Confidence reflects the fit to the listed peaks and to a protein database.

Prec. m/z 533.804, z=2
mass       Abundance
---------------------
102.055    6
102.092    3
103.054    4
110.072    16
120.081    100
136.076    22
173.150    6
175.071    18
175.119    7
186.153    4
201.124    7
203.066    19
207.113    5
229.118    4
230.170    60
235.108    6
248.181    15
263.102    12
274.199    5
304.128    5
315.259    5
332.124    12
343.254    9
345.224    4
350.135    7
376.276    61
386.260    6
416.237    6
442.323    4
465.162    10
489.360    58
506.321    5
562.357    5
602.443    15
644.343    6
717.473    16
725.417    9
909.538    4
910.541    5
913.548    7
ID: DSFDIIK(tmt) (secure)
Modifications: a TMT 6/10/11-plex tag on K7 | Molecular formula: C46[13C]4H80N9[15N]O15 | Theoretical neutral mass: 1065.5909 Da | Matched intensity: 71% | Bond coverage: 5 of 6 | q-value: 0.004 | Measured neutral mass: 1065.593 Da | Order not fixed by the main ion series: D1-S2
Matched peaks: 376.276 is y_1, 489.360 is y_2, 602.443 is y_3, 717.473 is y_4, 203.066 is b_2, 350.135 is b_3, 465.162 is b_4, 332.124 is b_3-H2O, 175.071 is a_2, 201.124 is internal-DI-CO, 207.113 is internal-SF-CO, 229.118 is internal-DI, 235.108 is internal-SF, 263.102 is internal-FD, 120.081 is immonium F, 230.170 is tag ion

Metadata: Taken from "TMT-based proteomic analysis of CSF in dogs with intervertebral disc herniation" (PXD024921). Sample: Canis lupus familiaris. Sample conditions: material: cerebrospinal fluid; multiplexed groups: intervertebral disc herniation and healthy control, with pooled internal standard. Digestion of the proteins employed trypsin. Acquisition instrument: Q Exactive Plus.